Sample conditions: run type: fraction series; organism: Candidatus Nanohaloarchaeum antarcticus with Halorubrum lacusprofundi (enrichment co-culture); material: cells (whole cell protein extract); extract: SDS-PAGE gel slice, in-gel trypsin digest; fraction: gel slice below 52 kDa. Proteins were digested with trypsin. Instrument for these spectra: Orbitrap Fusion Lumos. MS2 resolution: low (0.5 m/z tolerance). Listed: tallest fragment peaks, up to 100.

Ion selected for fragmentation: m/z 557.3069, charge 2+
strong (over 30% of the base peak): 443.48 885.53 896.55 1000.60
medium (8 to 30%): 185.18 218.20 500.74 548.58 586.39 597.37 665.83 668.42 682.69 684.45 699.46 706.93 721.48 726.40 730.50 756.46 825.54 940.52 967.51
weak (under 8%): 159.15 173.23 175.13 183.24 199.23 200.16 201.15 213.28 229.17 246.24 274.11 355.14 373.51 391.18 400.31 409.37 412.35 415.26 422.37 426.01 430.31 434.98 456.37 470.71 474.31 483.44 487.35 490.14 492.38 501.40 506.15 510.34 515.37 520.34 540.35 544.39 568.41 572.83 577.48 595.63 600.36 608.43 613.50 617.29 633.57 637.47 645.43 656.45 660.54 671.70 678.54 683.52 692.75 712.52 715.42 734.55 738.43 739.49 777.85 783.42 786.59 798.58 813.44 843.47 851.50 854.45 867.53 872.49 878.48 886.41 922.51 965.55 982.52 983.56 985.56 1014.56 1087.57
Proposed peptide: LDWLRPDAK, 0.99
PTMs: none
Chemical formula: C51H80N14O14
Theoretical neutral mass: 1112.5978 Da
Backbone bonds with an ion: 7 of 8
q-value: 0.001
Marked peaks: [(159.15, "imm W"), (218.20, "y2"), (229.17, "b2"), (412.35, "y4-H2O"), (415.26, "b3"), (430.31, "y4"), (443.48, "y7++"), (500.74, "y8++"), (510.34, "b4-H2O"), (548.58, "parent-H2O++"), (568.41, "y5-H2O"), (586.39, "y5"), (684.45, "b5"), (699.46, "y6"), (867.53, "y7-H2O"), (878.48, "b7-H2O"), (885.53, "y7"), (886.41, "y7 isotope"), (896.55, "b7"), (967.51, "b8"), (982.52, "y8-H2O"), (983.56, "y8-NH3"), (1000.60, "y8")]